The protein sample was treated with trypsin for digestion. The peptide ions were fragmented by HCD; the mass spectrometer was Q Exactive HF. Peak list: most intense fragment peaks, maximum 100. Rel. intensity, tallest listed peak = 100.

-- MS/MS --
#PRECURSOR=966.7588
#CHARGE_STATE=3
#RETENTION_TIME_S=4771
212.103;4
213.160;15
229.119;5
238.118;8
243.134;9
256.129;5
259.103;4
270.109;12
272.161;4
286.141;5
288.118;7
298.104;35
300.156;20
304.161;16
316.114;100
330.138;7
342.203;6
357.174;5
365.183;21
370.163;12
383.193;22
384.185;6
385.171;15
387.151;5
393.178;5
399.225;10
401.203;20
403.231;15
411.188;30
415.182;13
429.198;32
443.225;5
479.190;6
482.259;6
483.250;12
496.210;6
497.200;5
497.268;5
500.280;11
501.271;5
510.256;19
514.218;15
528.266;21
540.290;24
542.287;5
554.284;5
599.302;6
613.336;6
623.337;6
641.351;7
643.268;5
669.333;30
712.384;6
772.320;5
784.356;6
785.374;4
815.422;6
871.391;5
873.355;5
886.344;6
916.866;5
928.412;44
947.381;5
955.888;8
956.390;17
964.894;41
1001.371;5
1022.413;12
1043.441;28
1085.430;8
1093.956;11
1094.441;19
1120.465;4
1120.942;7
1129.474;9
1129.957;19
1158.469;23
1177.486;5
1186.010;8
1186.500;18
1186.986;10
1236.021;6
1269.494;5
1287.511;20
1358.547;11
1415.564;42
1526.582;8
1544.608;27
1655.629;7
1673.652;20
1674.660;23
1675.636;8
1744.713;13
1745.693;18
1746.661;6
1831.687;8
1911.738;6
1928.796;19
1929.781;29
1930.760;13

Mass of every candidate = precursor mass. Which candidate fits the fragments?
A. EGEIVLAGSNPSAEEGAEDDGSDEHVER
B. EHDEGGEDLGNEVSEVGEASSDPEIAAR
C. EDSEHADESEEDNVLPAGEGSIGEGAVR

A

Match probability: 0.99
Ion assignments:
mz,ion
212.103,internal NP
213.160,internal IV
229.119,internal VE
238.118,internal PSA-H2O
243.134,internal EI
256.129,internal PSA
259.103,internal GSN
288.118,a_3+
298.104,b_3-H2O+
300.156,internal GEI
304.161,y_2+
316.114,b_3+
330.138,internal AGSN
342.203,internal EIV
385.171,internal PSAE
387.151,internal AEEG
399.225,internal GEIV
401.203,a_4+
403.231,y_3+
411.188,b_4-H2O+
429.198,b_4+
510.256,b_5-H2O+
514.218,internal PSAEE
528.266,b_5+
540.290,y_4+
623.337,b_6-H2O+
641.351,b_6+
669.333,y_5+
712.384,b_7+
784.356,y_6+
871.391,y_7+
928.412,y_8+
955.888,y_18-H2O++
956.390,y_18-H2O++ 13C
964.894,y_18++
1043.441,y_9+
1085.430,y_21-NH3++
1120.942,y_22-NH3++
1158.469,y_10+
1177.486,y_23-NH3++
1186.010,y_23++
1269.494,y_11-H2O+
1287.511,y_11+
1358.547,y_12+
1415.564,y_13+
1544.608,y_14+
1655.629,y_15-H2O+
1673.652,y_15+
1674.660,y_15+ 13C
1911.738,y_18-NH3+